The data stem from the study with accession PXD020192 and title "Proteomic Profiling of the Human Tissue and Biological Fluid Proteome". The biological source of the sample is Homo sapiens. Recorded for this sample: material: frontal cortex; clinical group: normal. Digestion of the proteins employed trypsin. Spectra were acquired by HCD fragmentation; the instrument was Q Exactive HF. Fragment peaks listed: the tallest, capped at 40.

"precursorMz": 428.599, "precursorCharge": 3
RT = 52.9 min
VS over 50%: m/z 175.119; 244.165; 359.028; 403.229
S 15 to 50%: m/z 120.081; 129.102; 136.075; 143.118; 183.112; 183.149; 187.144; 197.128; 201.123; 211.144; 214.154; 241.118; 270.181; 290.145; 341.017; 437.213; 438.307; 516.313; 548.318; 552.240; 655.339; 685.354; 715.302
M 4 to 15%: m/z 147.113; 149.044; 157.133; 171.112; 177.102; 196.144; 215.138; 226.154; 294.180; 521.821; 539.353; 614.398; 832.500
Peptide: QLPLVK[Carbamidomethyl]PYLR
Certainty: speculative
Runners-up: none
Precursor neutral mass: 1282.775 Da
Fragment ions:
immonium Y	136.08
y1	175.12
a2	214.15
y8(2+)	521.82
y4	548.32
y6	832.50